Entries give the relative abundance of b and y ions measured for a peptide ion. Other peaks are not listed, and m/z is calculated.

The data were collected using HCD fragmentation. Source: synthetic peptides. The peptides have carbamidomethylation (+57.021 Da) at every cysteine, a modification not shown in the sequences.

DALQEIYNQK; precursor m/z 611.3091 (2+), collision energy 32
147.113 110 y(1)
187.071 839 b(2)
275.171 210 y(2)
300.155 390 b(3)
333.184 20 y(5)^2
389.214 609 y(3)
428.214 90 b(4)
461.735 30 y(7)^2
552.278 929 y(4)
557.257 200 b(5)
665.362 599 y(5)
670.341 20 b(6)
794.404 999 y(6)
833.404 10 b(7)
922.463 519 y(7)
1035.547 110 y(8)

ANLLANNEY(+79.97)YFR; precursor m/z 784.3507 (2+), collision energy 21
175.119 70 y(1)
186.087 210 b(2)
299.171 619 b(3)
322.187 60 y(2)
412.255 430 b(4)
483.293 250 b(5)
485.251 110 y(3)
578.727 30 y(8)^2
597.336 70 b(6)
635.269 210 y(9)^2
691.811 370 y(10)^2
711.378 30 b(7)
728.280 120 y(4)
748.832 50 y(11)^2
840.421 30 b(8)
857.323 110 y(5)
971.366 210 y(6)
1083.451 30 b(9)
1085.409 649 y(7)
1156.446 999 y(8)
1246.514 20 b(10)
1269.530 290 y(9)
1382.614 30 y(10)
1393.582 30 b(11)

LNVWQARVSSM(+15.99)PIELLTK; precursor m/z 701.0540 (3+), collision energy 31
147.113 170 y(1)
228.134 999 b(2)
248.160 230 y(2)
327.203 210 b(3)
361.245 100 y(3)
407.258 50 y(7)^2
474.329 100 y(4)
513.282 30 b(4)
603.371 60 y(5)
641.341 40 b(5)
695.392 90 y(12)^2
712.378 30 b(6)
716.455 20 y(6)
730.911 180 y(13)^2
794.940 320 y(14)^2
813.508 250 y(7)
868.479 30 b(7)
870.959 30 b(15)^2
887.980 529 y(15)^2
937.514 250 y(16)^2
994.535 110 y(17)^2
1047.575 30 y(9)
1134.608 20 y(10)

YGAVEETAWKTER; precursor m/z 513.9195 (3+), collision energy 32
175.119 150 y(1)
221.092 749 b(2)
292.129 270 b(3)
304.162 60 y(2)
360.195 90 y(5)^2
395.714 40 y(6)^2
405.209 350 y(3)
446.238 210 y(7)^2
510.759 220 y(8)^2
533.304 400 y(4)
575.280 719 y(9)^2
624.815 609 y(10)^2
660.333 430 y(11)^2
688.844 999 y(12)^2
719.383 519 y(5)
790.421 410 y(6)
891.468 529 y(7)
1020.511 450 y(8)
1149.553 380 y(9)
1248.622 40 y(10)

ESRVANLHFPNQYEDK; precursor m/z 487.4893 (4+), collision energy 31
147.113 448 y(1)
262.140 768 y(2)
277.626 38 y(4)^2
391.182 589 y(3)
447.204 26 y(7)^2
454.241 999 b(8)^2
527.775 538 b(9)^2
543.289 38 b(5)
554.246 704 y(4)
576.301 77 b(10)^2
633.323 474 b(11)^2
657.331 77 b(6)
682.304 77 y(5)
697.352 128 b(12)^2
770.416 282 b(7)
893.400 26 y(7)
907.474 154 b(8)
1054.543 179 b(9)

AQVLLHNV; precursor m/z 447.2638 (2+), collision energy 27
200.103 999 b(2)
232.129 40 y(2)
298.182 20 y(5)^2
299.171 200 b(3)
369.188 410 y(3)
411.745 20 y(7)^2
412.255 40 b(4)
482.272 250 y(4)
595.356 460 y(5)
662.398 10 b(6)
694.425 979 y(6)

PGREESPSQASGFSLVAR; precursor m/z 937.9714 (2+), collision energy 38
155.081 190 b(2)
175.119 979 y(1)
246.156 170 y(2)
311.183 260 b(3)
345.224 90 y(3)
440.225 150 b(4)
484.725 50 b(9)^2
520.244 160 b(10)^2
545.341 50 y(5)
563.760 60 b(11)^2
569.268 519 b(5)
592.271 190 b(12)^2
656.300 210 b(6)
665.805 70 b(13)^2
709.321 170 b(14)^2
749.430 220 y(7)
836.462 260 y(8)
840.385 140 b(8)
860.934 60 y(16)^2
907.500 340 y(9)
968.443 170 b(9)
1035.558 170 y(10)
1039.480 80 b(10)
1122.590 160 y(11)
1183.534 60 b(12)
1219.643 999 y(12)
1306.675 559 y(13)
1417.634 60 b(14)
1435.718 210 y(14)
1564.760 140 y(15)

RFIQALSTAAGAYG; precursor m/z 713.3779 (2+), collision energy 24
239.103 799 y(2)
304.177 10 b(2)
310.140 50 y(3)
367.161 80 y(4)
417.261 60 b(3)
438.198 80 y(5)
494.782 220 b(9)^2
509.235 40 y(6)
530.301 390 b(10)^2
545.319 80 b(4)
558.812 999 b(11)^2
594.330 460 b(12)^2
616.357 70 b(5)
675.862 80 b(13)^2
697.315 40 y(8)
729.441 310 b(6)
816.473 70 b(7)
917.520 80 b(8)
988.557 170 b(9)
1059.595 190 b(10)
1116.616 130 b(11)
1187.653 749 b(12)

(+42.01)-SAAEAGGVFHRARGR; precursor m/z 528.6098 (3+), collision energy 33
175.119 410 y(1)
201.087 819 b(2)
232.140 140 y(2)
272.124 859 b(3)
376.723 60 y(6)^2
401.167 160 b(4)
450.257 130 y(7)^2
528.302 190 y(9)^2
556.813 569 y(10)^2
592.331 999 y(11)^2
656.853 739 y(12)^2
692.371 509 y(13)^2
727.890 130 y(14)^2